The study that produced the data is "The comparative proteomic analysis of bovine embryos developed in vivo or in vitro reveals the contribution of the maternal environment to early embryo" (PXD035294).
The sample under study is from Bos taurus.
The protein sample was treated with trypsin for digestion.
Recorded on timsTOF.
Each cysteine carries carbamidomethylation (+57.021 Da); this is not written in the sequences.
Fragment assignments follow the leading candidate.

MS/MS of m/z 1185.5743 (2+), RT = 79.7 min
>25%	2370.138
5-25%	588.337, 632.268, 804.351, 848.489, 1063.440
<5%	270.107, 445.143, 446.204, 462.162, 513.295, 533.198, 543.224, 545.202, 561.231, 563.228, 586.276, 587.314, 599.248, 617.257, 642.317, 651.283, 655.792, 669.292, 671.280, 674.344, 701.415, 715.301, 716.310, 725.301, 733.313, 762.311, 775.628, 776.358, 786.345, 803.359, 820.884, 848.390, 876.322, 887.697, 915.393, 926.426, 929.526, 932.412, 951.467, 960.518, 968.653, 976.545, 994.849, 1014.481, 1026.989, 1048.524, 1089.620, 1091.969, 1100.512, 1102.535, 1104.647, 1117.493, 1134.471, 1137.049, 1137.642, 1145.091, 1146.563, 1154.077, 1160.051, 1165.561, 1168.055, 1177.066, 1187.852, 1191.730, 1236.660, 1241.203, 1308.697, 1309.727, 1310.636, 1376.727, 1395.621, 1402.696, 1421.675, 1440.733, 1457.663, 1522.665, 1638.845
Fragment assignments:
* 588.34 = y6
* 701.42 = y7
* 848.49 = y8
* 976.55 = y9
* 1089.62 = y10
* 1236.66 = y11
* 1026.99 = y19++
* 1100.51 = y20++
* 446.20 = b4
* 561.23 = b5
* 632.27 = b6
* 733.31 = b7
* 804.35 = b8
* 932.41 = b9
* 1063.44 = b10
* 1134.47 = b11
* 1522.67 = b14
* 543.22 = b5-H2O
* 715.30 = b7-H2O
* 786.35 = b8-H2O
* 915.39 = b9-NH3
* 776.36 = a8
* 1177.07 = precursor-NH3++
* 2370.14 = precursor
* 462.16 = int(AM(+15.99)QD)
Call: VAM(+15.99)QDATAQMAM(+15.99)LQFISSGLPK - 99%
Chemical formula: C101H168N26O33S3 | Calculated monoisotopic mass: 2369.1429 Da | Bond coverage: 15 of 21 | Protein: Aconitate hydratase, mitochondrial (ACO2, P20004) | Residues: 96-117 | Organism: Bos taurus | Measured neutral mass: 2369.134 Da | Order not fixed by the main ion series: V1-A2, S17-K22